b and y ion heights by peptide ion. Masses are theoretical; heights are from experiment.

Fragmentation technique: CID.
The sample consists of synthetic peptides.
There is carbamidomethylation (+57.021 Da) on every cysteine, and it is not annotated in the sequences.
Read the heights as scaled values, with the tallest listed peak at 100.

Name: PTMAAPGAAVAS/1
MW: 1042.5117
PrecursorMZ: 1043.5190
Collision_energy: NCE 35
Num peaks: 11
472.2224 4 b5
569.2752 2 b6
572.3038 69 y7
626.2966 4 b7
643.3409 9 y8
697.3338 15 b8
714.3781 1 y9
768.3709 31 b9
845.4186 3 y10
867.4393 72 b10
938.4764 100 b11

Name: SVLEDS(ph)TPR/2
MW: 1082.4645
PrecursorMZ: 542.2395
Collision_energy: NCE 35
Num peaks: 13
175.1190 5 y1
187.1077 14 b2
272.1717 10 y2
300.1918 9 b3
328.1260 1 y5²⁺
373.2194 2 y3
429.2344 10 b4
449.1893 100 y7²⁺
498.7235 5 y8²⁺
655.2447 19 y5
711.2597 1 b6
784.2873 13 y6
897.3713 39 y7

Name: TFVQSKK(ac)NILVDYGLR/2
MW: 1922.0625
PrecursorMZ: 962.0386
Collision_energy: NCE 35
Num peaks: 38
345.2245 7 y3
348.1918 3 b3
476.2504 4 b4
488.2665 1 b8²⁺
508.2878 100 y4
531.8007 2 y9²⁺
544.8086 3 b9²⁺
563.2824 7 b5
601.3506 3 b10²⁺
623.3148 54 y5
680.9010 4 y11²⁺
691.3774 5 b6
708.3983 2 b12²⁺
722.3832 28 y6
724.4170 16 y12²⁺
788.4463 17 y13²⁺
789.9299 2 b13²⁺
818.4407 1 b14²⁺
835.4672 62 y7
837.9805 34 y14²⁺
861.4829 19 b7
874.9827 4 b15²⁺
911.5147 6 y15²⁺
948.5513 20 y8
975.5258 9 b8
1062.5942 59 y9
1088.6099 24 b9
1201.6940 19 b10
1232.6997 90 y10
1300.7623 31 b11
1360.7947 22 y11
1415.7893 63 b12
1447.8268 42 y12
1575.8854 10 y13
1578.8527 6 b13
1635.8740 3 b14
1674.9537 3 y14
1748.9581 5 b15

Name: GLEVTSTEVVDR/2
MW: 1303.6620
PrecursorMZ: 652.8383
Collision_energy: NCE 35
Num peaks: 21
290.1459 23 y2
300.1554 21 b3
389.2143 29 y3
399.2238 25 b4
453.7300 2 y8²⁺
488.2827 31 y4
500.2715 39 b5
503.2642 2 y9²⁺
567.7855 28 y10²⁺
587.3035 19 b6
617.3253 27 y5
688.3512 9 b7
718.3730 33 y6
805.4050 73 y7
817.3938 14 b8
906.4527 100 y8
916.4622 20 b9
1005.5211 35 y9
1015.5306 26 b10
1130.5576 7 b11
1134.5637 6 y10

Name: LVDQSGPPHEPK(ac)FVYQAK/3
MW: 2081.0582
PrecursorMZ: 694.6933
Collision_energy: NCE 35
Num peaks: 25
213.1598 3 b2
328.1867 3 b3
456.2453 3 b4
509.2718 2 y4
511.7871 6 y8²⁺
530.7565 2 b10²⁺
543.2773 6 b5
579.2829 1 b11²⁺
600.2988 5 b6
608.3402 2 y5
644.8379 3 y10²⁺
664.3357 3 b12²⁺
741.8906 34 y12²⁺
755.4086 3 y6
770.4014 44 y13²⁺
813.9174 39 y14²⁺
868.9358 2 b15²⁺
877.9467 10 y15²⁺
931.4632 2 b9
932.9650 1 b16²⁺
935.4601 100 y16²⁺
984.9943 5 y17²⁺
1022.5670 4 y8
1060.5059 3 b10
1151.6095 1 y9

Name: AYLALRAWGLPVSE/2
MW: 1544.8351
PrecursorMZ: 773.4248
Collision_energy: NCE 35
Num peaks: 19
235.1077 3 b2
431.2137 58 y4
544.2977 7 y5
558.3217 1 b10²⁺
601.3192 14 y6
606.8480 4 b11²⁺
656.3823 8 b12²⁺
688.4141 5 b6
699.8983 5 b13²⁺
759.4512 6 b7
787.3985 5 y7
858.4356 4 y8
945.5305 30 b8
1002.5519 9 b9
1014.5367 3 y9
1115.6360 100 b10
1127.6207 2 y10
1198.6578 2 y11
1311.7572 6 b12

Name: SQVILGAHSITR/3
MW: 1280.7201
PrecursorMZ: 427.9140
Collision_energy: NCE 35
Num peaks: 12
175.1190 3 y1
216.0979 29 b2
307.1745 3 y5²⁺
315.1663 12 b3
342.6930 2 y6²⁺
371.2037 11 y7²⁺
476.2827 4 y4
484.2878 54 y9²⁺
533.8220 100 y10²⁺
541.3344 2 b5
613.3416 2 y5
741.4002 1 y7

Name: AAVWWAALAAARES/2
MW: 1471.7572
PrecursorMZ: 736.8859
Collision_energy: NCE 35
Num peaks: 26
235.0925 6 y2
242.1499 2 b3
391.1936 44 y3
428.2292 22 b4
462.2307 48 y4
533.2678 67 y5
604.3049 48 y6
614.3085 26 b5
616.3146 9 y11²⁺
619.8433 88 b12²⁺
665.8488 6 y12²⁺
684.3646 85 b13²⁺
685.3456 100 b6
701.3673 4 y13²⁺
717.3890 18 y7
756.3828 16 b7
788.4261 22 y8
859.4632 21 y9
869.4669 51 b8
940.5040 78 b9
1011.5411 55 b10
1045.5425 17 y10
1082.5781 49 b11
1231.6218 6 y11
1238.6793 70 b12
1367.7219 2 b13

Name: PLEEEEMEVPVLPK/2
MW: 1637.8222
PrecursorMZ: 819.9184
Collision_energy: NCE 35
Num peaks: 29
244.1656 14 y2
340.1867 9 b3
357.2496 15 y3
391.2445 2 y7²⁺
456.3181 4 y4
469.2293 12 b4
521.2861 2 y9²⁺
553.3708 100 y5
585.8074 3 y10²⁺
598.2719 14 b5
650.3287 3 y11²⁺
652.4392 32 y6
714.8500 4 y12²⁺
727.3145 24 b6
771.3920 3 y13²⁺
781.4818 35 y7
858.3550 15 b7
912.5223 31 y8
987.3976 38 b8
1041.5649 26 y9
1086.4659 96 b9
1170.6075 21 y10
1183.5187 8 b10
1282.5872 20 b11
1299.6500 18 y11
1395.6713 39 b12
1428.6926 24 y12
1492.7240 4 b13
1541.7767 2 y13

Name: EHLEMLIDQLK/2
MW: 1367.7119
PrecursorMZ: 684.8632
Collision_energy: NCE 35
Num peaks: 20
260.1969 4 y2
267.1088 24 b2
380.1928 27 b3
388.2554 15 y3
491.2391 37 b8²⁺
503.2824 60 y4
509.2354 12 b4
611.8105 1 b10²⁺
616.3665 47 y5
620.3419 22 y10²⁺
640.2759 13 b5
729.4505 50 y6
753.3600 20 b6
860.4910 65 y7
866.4440 25 b7
981.4710 12 b8
989.5336 74 y8
1102.6177 100 y9
1109.5295 5 b9
1222.6136 9 b10

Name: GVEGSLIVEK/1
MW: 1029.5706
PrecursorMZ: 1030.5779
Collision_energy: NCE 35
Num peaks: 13
343.1612 13 b4
375.2238 39 y3
430.1932 6 b5
488.3079 61 y4
543.2773 42 b6
601.3920 32 y5
656.3614 74 b7
688.4240 23 y6
745.4454 100 y7
755.4298 74 b8
874.4880 48 y8
884.4724 45 b9
973.5565 10 y9

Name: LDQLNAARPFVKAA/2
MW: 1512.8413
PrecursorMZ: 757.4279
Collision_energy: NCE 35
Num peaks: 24
289.1870 5 y3
357.1768 5 b3
388.2554 1 y4
430.2610 2 y8²⁺
470.2609 3 b4
563.8038 4 b10²⁺
579.3431 2 y11²⁺
584.3038 2 b5
613.3380 4 b11²⁺
632.3766 10 y6
643.3724 34 y12²⁺
677.3855 8 b12²⁺
700.8859 7 y13²⁺
712.9041 100 b13²⁺
726.3781 4 b7
788.4777 6 y7
859.5148 9 y8
882.4792 29 b8
930.5519 8 y9
979.5320 1 b9
1044.5948 12 y10
1126.6003 6 b10
1157.6790 4 y11
1225.6688 29 b11

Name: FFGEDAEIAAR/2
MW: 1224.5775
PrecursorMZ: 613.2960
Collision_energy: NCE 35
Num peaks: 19
246.1561 4 y2
295.1441 20 b2
317.1932 11 y3
352.1656 4 b3
430.2773 12 y4
481.2082 7 b4
539.7618 10 y10²⁺
559.3198 11 y5
596.2351 8 b5
630.3569 14 y6
667.2722 4 b6
745.3839 27 y7
796.3148 5 b7
874.4265 7 y8
909.3989 7 b8
931.4479 100 y9
980.4360 3 b9
1051.4731 2 b10
1078.5164 2 y10

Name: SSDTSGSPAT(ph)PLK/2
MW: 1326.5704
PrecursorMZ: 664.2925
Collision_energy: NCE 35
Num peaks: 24
290.0983 14 b3
357.2496 18 y3
391.1460 25 b4
397.1964 3 y7²⁺
425.7072 11 y8²⁺
469.2231 4 y9²⁺
478.1780 29 b5
519.7470 5 y10²⁺
535.1995 15 b6
538.2637 19 y4
577.2605 23 y11²⁺
609.3008 8 y5
620.7765 6 y12²⁺
622.2314 51 b7
706.3535 100 y6
719.2842 2 b8
790.3214 6 b9
793.3856 29 y7
850.4070 96 y8
937.4390 60 y9
971.3354 12 b10
1038.4867 20 y10
1153.5137 11 y11
1181.4722 9 b12